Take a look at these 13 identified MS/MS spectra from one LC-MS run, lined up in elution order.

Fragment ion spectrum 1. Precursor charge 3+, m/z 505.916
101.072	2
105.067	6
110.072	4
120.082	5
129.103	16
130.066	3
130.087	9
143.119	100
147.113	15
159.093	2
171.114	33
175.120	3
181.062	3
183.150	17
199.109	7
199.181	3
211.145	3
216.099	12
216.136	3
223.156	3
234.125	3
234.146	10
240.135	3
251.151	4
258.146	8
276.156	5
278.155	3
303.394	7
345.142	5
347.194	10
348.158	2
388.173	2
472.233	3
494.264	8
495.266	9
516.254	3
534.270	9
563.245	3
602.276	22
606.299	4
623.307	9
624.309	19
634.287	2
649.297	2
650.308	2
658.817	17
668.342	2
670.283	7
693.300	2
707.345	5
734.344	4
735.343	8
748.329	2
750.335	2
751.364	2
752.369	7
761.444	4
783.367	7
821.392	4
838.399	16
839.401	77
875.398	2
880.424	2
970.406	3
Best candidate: TPIGDRPEDWNSK picked at isotope +1 - confident, 99%
Mods: none
Share of listed intensity explained: 27%
Organism: Drosophila melanogaster
Precursor neutral mass: 1514.726 Da (M+1 peak)
Annotated peaks: y1-H2O 129.10, y1-NH3 130.09, y1 147.11, imm W 159.09, a2 171.11, b2 199.11, y2-H2O 216.14, y2 234.15, y8++ 516.25, y4 534.27, y10++ 602.28, y5 649.30, y11-NH3++ 650.31, y11++ 658.82, y12++ 707.35, y7 875.40

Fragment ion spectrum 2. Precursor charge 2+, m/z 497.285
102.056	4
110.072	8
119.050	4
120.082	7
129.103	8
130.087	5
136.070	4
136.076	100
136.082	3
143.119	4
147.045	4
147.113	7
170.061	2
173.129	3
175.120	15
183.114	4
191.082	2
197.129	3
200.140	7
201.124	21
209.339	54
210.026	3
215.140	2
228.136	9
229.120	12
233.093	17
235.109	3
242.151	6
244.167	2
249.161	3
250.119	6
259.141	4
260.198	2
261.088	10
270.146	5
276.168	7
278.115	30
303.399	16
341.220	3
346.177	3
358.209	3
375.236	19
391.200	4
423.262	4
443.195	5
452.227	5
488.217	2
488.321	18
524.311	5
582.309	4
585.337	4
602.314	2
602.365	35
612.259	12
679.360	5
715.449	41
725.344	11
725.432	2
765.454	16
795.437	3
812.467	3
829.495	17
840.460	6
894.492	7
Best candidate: YNLNIVTR picked at isotope +1 - confident, 99%
Mods: none
Share of listed intensity explained: 56%
Organism: Drosophila melanogaster
Precursor neutral mass: 992.555 Da (M+1 peak)
Annotated peaks: imm Y 136.08, internal-VT-CO 173.13, y1 175.12, internal-VT-H2O 183.11, internal-NL-CO 200.14, internal-VT 201.12, internal-NL 228.14, a2 250.12, y2-NH3 259.14, b2-NH3 261.09, y2 276.17, b2 278.12, internal-LNI 341.22, y3-NH3 358.21, y3 375.24, b3 391.20, b4-NH3 488.22, y4 488.32, y5-NH3 585.34, y5 602.37, y6 715.45, y7-NH3 812.47, y7 829.50

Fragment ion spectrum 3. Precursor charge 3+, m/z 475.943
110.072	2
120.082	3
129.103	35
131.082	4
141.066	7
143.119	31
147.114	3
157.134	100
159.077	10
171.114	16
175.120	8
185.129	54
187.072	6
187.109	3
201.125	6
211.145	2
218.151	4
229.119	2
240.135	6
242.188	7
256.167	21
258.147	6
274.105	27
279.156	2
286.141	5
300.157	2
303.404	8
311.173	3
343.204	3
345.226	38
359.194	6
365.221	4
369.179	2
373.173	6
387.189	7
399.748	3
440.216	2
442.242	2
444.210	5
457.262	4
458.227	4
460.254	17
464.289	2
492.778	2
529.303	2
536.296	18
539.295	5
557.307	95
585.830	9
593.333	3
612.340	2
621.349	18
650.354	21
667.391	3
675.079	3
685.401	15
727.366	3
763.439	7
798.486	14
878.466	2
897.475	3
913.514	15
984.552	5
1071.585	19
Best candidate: ALAVSADLKPN(deam)GIR - confident, 99%
Mods: deamidation on N11
Share of listed intensity explained: 82%
Precursor neutral mass: 1424.807 Da
Annotated peaks: internal-SA-CO 131.08, internal-SA-H2O 141.07, internal-AV-CO 143.12, a2 157.13, internal-SA 159.08, internal-AV 171.11, y1 175.12, b2 185.13, internal-AD 187.07, internal-VS 187.11, internal-DL-CO 201.13, internal-DL 229.12, internal-AVS-H2O 240.14, internal-LK 242.19, b3 256.17, internal-AVS 258.15, internal-SAD 274.11, y5++ 279.16, internal-N(deam)GI 286.14, internal-ADL 300.16, y6++ 343.20, y3 345.23, internal-VSAD 373.17, internal-SADL 387.19, y7++ 399.75, y4-H2O 442.24, y8++ 457.26, y4 460.25, y9++ 492.78, y10++ 536.30, y5 557.31, y11++ 585.83, y12-H2O++ 612.34, y12++ 621.35, y6 685.40, y7 798.49, y8 913.51, y9 984.55, y10 1071.59

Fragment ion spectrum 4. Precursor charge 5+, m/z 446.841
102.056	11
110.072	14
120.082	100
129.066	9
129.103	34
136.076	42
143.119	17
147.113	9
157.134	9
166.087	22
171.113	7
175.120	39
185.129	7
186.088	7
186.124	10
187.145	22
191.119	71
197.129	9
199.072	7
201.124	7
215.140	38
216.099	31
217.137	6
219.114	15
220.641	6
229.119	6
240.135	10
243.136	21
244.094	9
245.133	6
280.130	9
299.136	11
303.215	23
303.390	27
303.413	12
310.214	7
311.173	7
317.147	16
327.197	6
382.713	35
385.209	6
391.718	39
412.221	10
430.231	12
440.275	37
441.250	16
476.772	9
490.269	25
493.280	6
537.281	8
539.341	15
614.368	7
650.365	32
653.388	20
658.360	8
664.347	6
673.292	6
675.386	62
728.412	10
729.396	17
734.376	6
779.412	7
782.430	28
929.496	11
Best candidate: TNTILEKEYANAVENVHKR picked at isotope +1 - confident, 99%
Mods: none
Share of listed intensity explained: 39%
Organism: Drosophila melanogaster
Precursor neutral mass: 2229.169 Da (M+1 peak)
Annotated peaks: imm E 102.06, imm H 110.07, imm Y 136.08, y1 175.12, b2-NH3 199.07, b2 216.10, y3++ 220.64, b3-H2O 299.14, y2 303.22, b3 317.15, y5++ 327.20, y6-H2O++ 382.71, y6++ 391.72, b4-H2O 412.22, b4 430.23, y3 440.28, y7++ 441.25, y8++ 476.77, y4 539.34, y5 653.39, y13++ 779.41, y6 782.43, b8 929.50

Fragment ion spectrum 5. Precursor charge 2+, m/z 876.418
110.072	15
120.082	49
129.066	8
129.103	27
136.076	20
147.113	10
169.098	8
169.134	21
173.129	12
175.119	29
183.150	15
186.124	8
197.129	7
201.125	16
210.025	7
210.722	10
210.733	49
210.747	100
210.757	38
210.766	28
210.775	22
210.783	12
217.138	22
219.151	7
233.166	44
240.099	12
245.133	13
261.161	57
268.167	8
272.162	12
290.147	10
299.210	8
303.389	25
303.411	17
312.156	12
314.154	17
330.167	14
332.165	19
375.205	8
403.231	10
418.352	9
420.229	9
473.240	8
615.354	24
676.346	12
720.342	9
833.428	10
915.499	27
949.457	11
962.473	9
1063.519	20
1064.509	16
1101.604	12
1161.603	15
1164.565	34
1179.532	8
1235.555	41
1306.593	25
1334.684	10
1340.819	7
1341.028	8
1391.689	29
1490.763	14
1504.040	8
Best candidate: LMSLAGNDC(cam)LC(cam)IIDR picked at isotope +1 - probable, 90%
Mods: carbamidomethylation on C9 and carbamidomethylation on C11
Share of listed intensity explained: 17%
Organism: Drosophila melanogaster
Precursor neutral mass: 1750.821 Da (M+1 peak)
Annotated peaks: y1 175.12, a2 217.14, b2 245.13, y2 290.15, b3-H2O 314.15, b3 332.17, y3 403.23, y5 676.35, y7 949.46, y10 1235.56, y11 1306.59

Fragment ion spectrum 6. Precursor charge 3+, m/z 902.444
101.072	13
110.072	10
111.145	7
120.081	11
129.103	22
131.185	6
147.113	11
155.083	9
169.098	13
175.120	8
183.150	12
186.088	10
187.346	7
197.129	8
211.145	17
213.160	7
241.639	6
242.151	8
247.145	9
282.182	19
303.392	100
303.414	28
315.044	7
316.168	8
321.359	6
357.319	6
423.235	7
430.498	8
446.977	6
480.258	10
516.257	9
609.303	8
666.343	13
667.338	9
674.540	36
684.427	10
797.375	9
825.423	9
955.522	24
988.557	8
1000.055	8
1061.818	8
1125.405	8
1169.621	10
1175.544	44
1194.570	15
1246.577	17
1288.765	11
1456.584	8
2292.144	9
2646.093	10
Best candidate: LPAFQYSSHVSLQAPSGHMWGTFR picked at isotope +1 - probable, 85%
Mods: none
Share of listed intensity explained: 31%
Organism: Drosophila melanogaster
Precursor neutral mass: 2704.310 Da (M+1 peak)
Annotated peaks: imm Q 101.07, imm H 110.07, imm F 120.08, y1 175.12, a2 183.15, b2 211.15, b3 282.18, internal-PAF 316.17, y3 423.24, y4 480.26, b9++ 516.26, b11++ 609.30, y5 666.34, y6 797.38, y10 1175.54, y11 1246.58

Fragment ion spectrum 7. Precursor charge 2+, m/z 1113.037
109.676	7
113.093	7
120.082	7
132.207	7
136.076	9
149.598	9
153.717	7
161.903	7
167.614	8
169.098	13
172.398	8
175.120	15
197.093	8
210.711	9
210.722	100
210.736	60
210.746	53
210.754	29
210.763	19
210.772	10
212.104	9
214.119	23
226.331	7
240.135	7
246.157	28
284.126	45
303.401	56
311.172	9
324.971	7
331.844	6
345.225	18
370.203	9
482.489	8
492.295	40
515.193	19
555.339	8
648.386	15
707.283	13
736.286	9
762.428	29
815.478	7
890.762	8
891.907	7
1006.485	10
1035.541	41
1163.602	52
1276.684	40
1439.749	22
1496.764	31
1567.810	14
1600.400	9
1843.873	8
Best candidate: VNPADC(cam)AGYLQC(cam)INGVFVAR picked at isotope +1 - confident, 98%
Mods: carbamidomethylation on C6 and carbamidomethylation on C12
Share of listed intensity explained: 46%
Precursor neutral mass: 2224.059 Da (M+1 peak)
Annotated peaks: imm F 120.08, imm Y 136.08, y1 175.12, b2-NH3 197.09, b2 214.12, y2 246.16, internal-PAD 284.13, b3 311.17, y3 345.23, y4 492.30, internal-PADC(cam)A 515.19, y6 648.39, y7 762.43, y9 1035.54, y10 1163.60, y11 1276.68, y12 1439.75, y13 1496.76, y14 1567.81

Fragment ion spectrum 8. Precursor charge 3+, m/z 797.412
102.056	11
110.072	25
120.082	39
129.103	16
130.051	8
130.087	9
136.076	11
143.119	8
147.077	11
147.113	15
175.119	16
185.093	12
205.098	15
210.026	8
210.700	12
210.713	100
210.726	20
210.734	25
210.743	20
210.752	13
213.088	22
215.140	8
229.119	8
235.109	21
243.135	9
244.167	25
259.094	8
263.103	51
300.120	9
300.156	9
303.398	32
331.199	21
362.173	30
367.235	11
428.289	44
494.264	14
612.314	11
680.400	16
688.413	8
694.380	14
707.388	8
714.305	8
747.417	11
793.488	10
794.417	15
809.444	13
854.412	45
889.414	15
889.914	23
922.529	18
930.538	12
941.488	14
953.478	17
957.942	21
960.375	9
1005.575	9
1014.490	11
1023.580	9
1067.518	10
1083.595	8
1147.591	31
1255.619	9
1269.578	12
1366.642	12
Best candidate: IPGLVEALETPDSNVC(cam)SIYSPK picked at isotope +1 - confident, 98%
Mods: carbamidomethylation on C16
Share of listed intensity explained: 29%
Organism: Drosophila melanogaster
Precursor neutral mass: 2389.214 Da (M+1 peak)
Annotated peaks: imm E 102.06, y1-H2O 129.10, y1-NH3 130.09, imm Y 136.08, y1 147.11, y2 244.17, internal-PDS 300.12, internal-VEA 300.16, y3 331.20, internal-PGLV 367.24, y4 494.26, b7 680.40, y6 694.38, b8 793.49, y7 854.41, b9 922.53, y8 953.48, b10-H2O 1005.58, b10 1023.58, y9 1067.52, y11 1269.58, y12 1366.64

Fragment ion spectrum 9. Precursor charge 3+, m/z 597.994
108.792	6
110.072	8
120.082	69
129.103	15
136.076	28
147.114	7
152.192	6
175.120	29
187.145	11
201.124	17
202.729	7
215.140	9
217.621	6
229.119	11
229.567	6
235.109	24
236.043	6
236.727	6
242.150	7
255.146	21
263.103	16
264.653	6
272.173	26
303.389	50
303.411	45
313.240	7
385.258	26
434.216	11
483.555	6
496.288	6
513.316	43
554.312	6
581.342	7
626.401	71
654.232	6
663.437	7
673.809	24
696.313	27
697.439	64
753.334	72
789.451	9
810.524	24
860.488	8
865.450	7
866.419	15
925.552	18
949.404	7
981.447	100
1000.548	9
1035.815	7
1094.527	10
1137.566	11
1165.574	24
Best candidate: RYNFDGLDLALQLPR picked at isotope +1 - confident, 99%
Mods: none
Share of listed intensity explained: 71%
Organism: Drosophila melanogaster
Precursor neutral mass: 1790.960 Da (M+1 peak)
Annotated peaks: imm F 120.08, imm Y 136.08, y1 175.12, internal-LD-CO 201.12, internal-LD 229.12, internal-FD-CO 235.11, internal-LQ 242.15, y2-NH3 255.15, internal-FD 263.10, y2 272.17, y3 385.26, b3 434.22, y4-NH3 496.29, y4 513.32, y5 626.40, b5 696.31, y6 697.44, b6 753.33, y7 810.52, b7 866.42, y8 925.55, b8 981.45, b9 1094.53, b10 1165.57

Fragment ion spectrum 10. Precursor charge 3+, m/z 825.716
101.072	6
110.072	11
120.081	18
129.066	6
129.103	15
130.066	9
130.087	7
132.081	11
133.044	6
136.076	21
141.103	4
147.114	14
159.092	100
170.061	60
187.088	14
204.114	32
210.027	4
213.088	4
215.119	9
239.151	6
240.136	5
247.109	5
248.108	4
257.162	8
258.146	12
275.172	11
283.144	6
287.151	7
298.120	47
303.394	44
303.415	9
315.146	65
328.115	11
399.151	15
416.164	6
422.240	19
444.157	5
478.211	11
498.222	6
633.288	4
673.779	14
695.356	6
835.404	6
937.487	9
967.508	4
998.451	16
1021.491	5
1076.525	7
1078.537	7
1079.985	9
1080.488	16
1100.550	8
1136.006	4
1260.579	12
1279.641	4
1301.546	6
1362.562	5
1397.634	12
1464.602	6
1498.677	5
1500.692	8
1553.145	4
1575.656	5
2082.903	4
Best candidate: WQYPDDAVTHC(cam)YLEC(cam)IFQK picked at isotope +2 - probable, 90%
Mods: carbamidomethylation on C11 and carbamidomethylation on C15
Share of listed intensity explained: 60%
Organism: Drosophila melanogaster
Precursor neutral mass: 2474.126 Da (M+2 peak)
Annotated peaks: imm Q 101.07, imm H 110.07, imm F 120.08, y1-H2O 129.10, y1-NH3 130.09, imm C(cam) 133.04, imm Y 136.08, y1 147.11, imm W 159.09, internal-PD 213.09, y2-H2O 257.16, y2-NH3 258.15, y2 275.17, a2 287.15, b2-NH3 298.12, b2 315.15, internal-PDD 328.12, internal-PDDA 399.15, y3 422.24, b3 478.21, internal-PDDAV 498.22, y5 695.36, y7 937.49, y16++ 998.45, y17++ 1079.99, y17++ isotope 1080.49, y8 1100.55, y9 1260.58, y10 1397.63, y11 1498.68

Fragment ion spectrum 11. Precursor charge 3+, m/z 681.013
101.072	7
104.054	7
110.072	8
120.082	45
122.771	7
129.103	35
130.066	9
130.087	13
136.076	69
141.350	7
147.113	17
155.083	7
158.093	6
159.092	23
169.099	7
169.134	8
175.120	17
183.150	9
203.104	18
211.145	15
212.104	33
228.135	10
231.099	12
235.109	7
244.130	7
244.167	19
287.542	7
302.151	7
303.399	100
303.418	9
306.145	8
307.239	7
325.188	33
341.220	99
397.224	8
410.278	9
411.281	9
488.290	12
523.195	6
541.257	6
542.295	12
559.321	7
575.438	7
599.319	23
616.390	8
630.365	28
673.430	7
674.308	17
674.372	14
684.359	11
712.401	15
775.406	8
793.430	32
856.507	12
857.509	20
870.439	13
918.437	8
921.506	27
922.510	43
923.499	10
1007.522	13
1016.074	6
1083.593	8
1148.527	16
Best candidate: TEDKPIWYDVYAAFPPK picked at isotope +1 - confident, 99%
Mods: none
Share of listed intensity explained: 49%
Precursor neutral mass: 2040.017 Da (M+1 peak)
Annotated peaks: imm F 120.08, y1-H2O 129.10, y1-NH3 130.09, imm Y 136.08, y1 147.11, imm W 159.09, internal-PI-CO 183.15, a2 203.10, internal-PI 211.15, b2 231.10, internal-YA 235.11, internal-DK 244.13, y2 244.17, internal-YAA 306.15, y3 341.22, internal-PIW 397.22, y4 488.29, y5-NH3 542.30, y5 559.32, y6 630.37, b6 684.36, y7 793.43, b7 870.44, y9 1007.52, b9 1148.53

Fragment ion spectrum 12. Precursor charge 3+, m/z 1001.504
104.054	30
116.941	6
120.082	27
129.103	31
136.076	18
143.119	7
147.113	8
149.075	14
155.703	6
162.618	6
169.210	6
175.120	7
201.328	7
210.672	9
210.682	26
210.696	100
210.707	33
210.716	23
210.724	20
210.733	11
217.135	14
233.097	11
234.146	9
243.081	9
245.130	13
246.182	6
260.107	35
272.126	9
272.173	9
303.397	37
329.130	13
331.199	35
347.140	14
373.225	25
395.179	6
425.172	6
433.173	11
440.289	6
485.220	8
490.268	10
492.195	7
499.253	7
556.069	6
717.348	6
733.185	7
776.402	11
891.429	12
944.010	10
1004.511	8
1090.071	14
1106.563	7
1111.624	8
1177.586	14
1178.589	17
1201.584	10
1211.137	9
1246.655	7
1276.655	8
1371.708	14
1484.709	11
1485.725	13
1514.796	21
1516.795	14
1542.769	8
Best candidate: MQSYAELYGAPFKPAQTLLDMAKDPSK picked at isotope +2 - probable, 85%
Mods: none
Share of listed intensity explained: 35%
Organism: Drosophila melanogaster
Precursor neutral mass: 3001.490 Da (M+2 peak)
Annotated peaks: imm M 104.05, imm F 120.08, y1-H2O 129.10, imm Y 136.08, y1 147.11, y2 234.15, b2-NH3 243.08, b2 260.11, b3-H2O 329.13, y3 331.20, b3 347.14, internal-PFK 373.23, b4-H2O 492.20, y7 776.40, y8 891.43, y17++ 944.01, y9 1004.51, y14 1514.80

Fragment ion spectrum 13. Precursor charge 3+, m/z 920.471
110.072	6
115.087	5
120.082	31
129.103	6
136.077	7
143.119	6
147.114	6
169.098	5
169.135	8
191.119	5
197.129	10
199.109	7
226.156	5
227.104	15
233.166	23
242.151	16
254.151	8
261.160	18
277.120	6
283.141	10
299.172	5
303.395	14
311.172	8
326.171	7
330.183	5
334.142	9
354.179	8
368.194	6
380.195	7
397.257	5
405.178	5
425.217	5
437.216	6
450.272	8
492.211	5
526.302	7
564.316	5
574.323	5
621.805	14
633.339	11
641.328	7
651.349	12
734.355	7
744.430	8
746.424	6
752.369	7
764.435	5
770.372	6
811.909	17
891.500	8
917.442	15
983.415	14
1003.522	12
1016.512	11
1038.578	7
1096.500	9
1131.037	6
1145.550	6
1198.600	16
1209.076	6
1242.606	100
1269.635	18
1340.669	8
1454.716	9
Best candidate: LFEGASFPVGPVNSIPEVFEDEHIK picked at isotope +2 - probable, 90%
Mods: none
Share of listed intensity explained: 59%
Organism: Drosophila melanogaster
Precursor neutral mass: 2758.391 Da (M+2 peak)
Annotated peaks: imm H 110.07, imm F 120.08, y1-H2O 129.10, y1 147.11, internal-PV-CO 169.14, internal-PV 197.13, internal-PE-CO 199.11, internal-PE 227.10, a2 233.17, internal-PVG 254.15, b2 261.16, internal-FE 277.12, internal-PVN 311.17, internal-PEV 326.17, internal-FEG 334.14, internal-GPVN 368.19, internal-EHI 380.20, y3 397.26, internal-FEGA 405.18, internal-PVGPV 450.27, y4 526.30, internal-PVGPVN 564.32, y10++ 621.81, y5 641.33, b7-H2O 734.36, b7 752.37, y6 770.37, y7 917.44, y18++ 1003.52, y8 1016.51, y9 1145.55, y10 1242.61

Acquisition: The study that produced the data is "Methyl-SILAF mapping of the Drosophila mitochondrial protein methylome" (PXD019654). Taxon: Drosophila melanogaster. Digestion enzyme: trypsin. The technique used to fragment the peptides was HCD.